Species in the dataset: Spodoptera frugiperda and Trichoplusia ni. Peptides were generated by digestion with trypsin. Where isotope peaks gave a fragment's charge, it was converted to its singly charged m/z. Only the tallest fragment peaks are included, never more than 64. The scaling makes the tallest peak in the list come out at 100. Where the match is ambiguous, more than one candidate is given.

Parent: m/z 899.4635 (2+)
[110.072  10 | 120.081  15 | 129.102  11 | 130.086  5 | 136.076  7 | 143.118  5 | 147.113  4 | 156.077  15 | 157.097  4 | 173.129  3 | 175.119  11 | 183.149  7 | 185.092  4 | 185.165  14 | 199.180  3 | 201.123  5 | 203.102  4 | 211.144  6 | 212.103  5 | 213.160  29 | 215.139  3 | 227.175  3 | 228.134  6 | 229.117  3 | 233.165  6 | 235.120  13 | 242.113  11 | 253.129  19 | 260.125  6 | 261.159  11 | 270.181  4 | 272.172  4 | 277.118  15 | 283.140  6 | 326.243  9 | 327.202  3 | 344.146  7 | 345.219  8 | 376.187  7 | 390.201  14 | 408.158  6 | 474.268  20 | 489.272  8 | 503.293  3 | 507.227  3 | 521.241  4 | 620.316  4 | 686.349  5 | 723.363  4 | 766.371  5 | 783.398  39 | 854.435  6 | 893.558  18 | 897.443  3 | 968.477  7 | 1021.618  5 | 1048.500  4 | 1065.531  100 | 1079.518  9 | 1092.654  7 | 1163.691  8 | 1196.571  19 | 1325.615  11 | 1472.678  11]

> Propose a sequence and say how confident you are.
VLIFEMPNAPPDEAVR (prob. 99%)

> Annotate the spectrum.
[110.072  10 ? | 120.081  15 F immonium | 129.102  11 ? | 130.086  5 ? | 136.076  7 ? | 143.118  5 ? | 147.113  4 ? | 156.077  15 ? | 157.097  4 ? | 173.129  3 ? | 175.119  11 y1 | 183.149  7 ? | 185.092  4 ? | 185.165  14 a2 | 199.180  3 int(LI-CO) | 201.123  5 ? | 203.102  4 ? | 211.144  6 ? | 212.103  5 int(PN) | 213.160  29 b2 | 215.139  3 ? | 227.175  3 int(LI) | 228.134  6 ? | 229.117  3 ? | 233.165  6 int(IF-CO) | 235.120  13 ? | 242.113  11 ? | 253.129  19 ? | 260.125  6 ? | 261.159  11 int(IF) | 270.181  4 ? | 272.172  4 ? | 277.118  15 int(FE) | 283.140  6 int(PNA) | 326.243  9 b3 | 327.202  3 ? | 344.146  7 ? | 345.219  8 ? | 376.187  7 ? | 390.201  14 int(IFE) | 408.158  6 int(FEM) | 474.268  20 y4 | 489.272  8 ? | 503.293  3 ? | 507.227  3 ? | 521.241  4 int(IFEM) | 620.316  4 ? | 686.349  5 y6 | 723.363  4 ? | 766.371  5 y7-NH3 | 783.398  39 y7 | 854.435  6 y8 | 893.558  18 ? | 897.443  3 ? | 968.477  7 y9 | 1021.618  5 ? | 1048.500  4 y10-NH3 | 1065.531  100 y10 | 1079.518  9 ? | 1092.654  7 ? | 1163.691  8 ? | 1196.571  19 y11 | 1325.615  11 y12 | 1472.678  11 y13]